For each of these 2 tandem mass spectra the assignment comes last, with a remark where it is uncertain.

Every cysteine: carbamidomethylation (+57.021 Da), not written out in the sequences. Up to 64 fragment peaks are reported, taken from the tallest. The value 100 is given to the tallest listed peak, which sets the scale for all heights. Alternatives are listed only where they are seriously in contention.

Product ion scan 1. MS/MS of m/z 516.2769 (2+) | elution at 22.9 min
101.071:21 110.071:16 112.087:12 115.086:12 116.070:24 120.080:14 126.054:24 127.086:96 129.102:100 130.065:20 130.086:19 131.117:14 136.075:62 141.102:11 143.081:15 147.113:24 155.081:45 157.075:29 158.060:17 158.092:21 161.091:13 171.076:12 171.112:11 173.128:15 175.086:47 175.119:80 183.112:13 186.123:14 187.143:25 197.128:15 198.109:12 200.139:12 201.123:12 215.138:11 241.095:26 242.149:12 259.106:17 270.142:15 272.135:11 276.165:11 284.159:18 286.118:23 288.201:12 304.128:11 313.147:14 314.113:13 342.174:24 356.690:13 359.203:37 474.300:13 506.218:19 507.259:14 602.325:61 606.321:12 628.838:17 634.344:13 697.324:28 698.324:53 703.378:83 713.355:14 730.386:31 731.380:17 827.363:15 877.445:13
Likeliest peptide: no confident match

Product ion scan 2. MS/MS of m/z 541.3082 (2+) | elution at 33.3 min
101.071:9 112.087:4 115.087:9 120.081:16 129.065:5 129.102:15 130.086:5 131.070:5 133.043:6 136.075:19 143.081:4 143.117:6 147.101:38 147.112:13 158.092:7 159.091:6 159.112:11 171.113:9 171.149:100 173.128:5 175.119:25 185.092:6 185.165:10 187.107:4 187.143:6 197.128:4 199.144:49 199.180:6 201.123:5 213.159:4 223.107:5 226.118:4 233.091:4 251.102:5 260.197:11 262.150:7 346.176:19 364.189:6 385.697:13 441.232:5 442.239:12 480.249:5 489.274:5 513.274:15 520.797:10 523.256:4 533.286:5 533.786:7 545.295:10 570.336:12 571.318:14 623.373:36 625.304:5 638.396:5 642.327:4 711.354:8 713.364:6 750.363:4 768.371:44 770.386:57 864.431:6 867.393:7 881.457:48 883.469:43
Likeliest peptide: VVLGAH[+15.9949]NLSR, probability 90%
Mods: oxidation on H6
Theoretical neutral mass: 1080.6040 Da
Share of listed intensity explained: 39%
Bond coverage: 7 of 9
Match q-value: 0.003
Protein match: Neutrophil elastase (ELANE, P08246)
Protein positions: 82-91
Protein's organism: Homo sapiens
Fragment ions: 112.09 immonium R-NH3 | 158.09 y1-NH3 | 171.15 a2 | 175.12 y1 | 199.14 b2 | 262.15 y2 | 385.70 y7 2+ | 442.24 y8 2+ | 489.27 y4 | 625.30 y5-NH3 | 642.33 y5 | 713.36 y6 | 770.39 y7 | 883.47 y8

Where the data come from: The study covers Mycobacterium tuberculosis and Homo sapiens. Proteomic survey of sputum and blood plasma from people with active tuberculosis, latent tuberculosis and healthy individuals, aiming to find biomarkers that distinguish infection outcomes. The enzyme used for digestion was trypsin. Instrument: Q Exactive (fragmentation by HCD).